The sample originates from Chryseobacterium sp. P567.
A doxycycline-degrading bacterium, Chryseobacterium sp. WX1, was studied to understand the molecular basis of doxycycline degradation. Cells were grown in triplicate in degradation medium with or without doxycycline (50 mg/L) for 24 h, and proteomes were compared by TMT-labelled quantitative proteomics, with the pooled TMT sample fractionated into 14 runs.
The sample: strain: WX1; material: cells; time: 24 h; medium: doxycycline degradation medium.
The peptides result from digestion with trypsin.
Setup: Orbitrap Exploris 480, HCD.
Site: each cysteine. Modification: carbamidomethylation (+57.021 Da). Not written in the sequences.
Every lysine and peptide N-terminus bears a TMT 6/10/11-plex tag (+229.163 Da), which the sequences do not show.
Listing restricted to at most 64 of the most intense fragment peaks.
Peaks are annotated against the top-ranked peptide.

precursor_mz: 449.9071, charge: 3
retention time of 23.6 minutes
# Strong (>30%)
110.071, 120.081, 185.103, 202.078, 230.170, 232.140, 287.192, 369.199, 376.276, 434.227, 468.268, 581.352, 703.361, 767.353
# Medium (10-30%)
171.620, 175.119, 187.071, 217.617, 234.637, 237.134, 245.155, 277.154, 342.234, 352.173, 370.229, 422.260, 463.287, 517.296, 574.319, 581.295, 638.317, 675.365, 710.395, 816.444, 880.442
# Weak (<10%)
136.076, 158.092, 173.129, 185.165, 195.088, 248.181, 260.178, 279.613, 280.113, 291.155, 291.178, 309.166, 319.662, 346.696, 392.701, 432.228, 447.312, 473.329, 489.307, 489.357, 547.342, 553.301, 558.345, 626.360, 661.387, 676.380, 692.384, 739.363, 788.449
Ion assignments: [(175.119, "y1 +R"), (232.140, "y2 +G"), (369.199, "y3 +H"), (185.103, "y3(2+)"), (468.268, "y4 +V"), (234.637, "y4(2+)"), (581.352, "y5 +L"), (291.178, "y5(2+)"), (710.395, "y6 +E"), (287.192, "b1 +G"), (434.227, "b2 +M(+15.99)"), (581.295, "b3 +F"), (638.317, "b4 +G"), (767.353, "b5 +E"), (880.442, "b6 +L"), (158.092, "y1-17"), (352.173, "y3-17"), (692.384, "y6-18"), (346.696, "y6-18(2+)"), (370.229, "b2-64"), (517.296, "b3-64"), (574.319, "b4-64"), (703.361, "b5-64"), (816.444, "b6-64"), (553.301, "a3"), (739.363, "a5"), (187.071, "GE internal"), (195.088, "HG internal"), (237.134, "VH internal"), (110.071, "Imm-H"), (120.081, "Imm-F"), (230.170, "intact tag")]
Rank 1: GM(+15.99)FGELVHGR
ID confidence: 99%
Runners-up: none
Explained intensity: 75% | Backbone bonds with an ion: 9 of 9 | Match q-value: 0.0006 | Order not shown by the fragments: none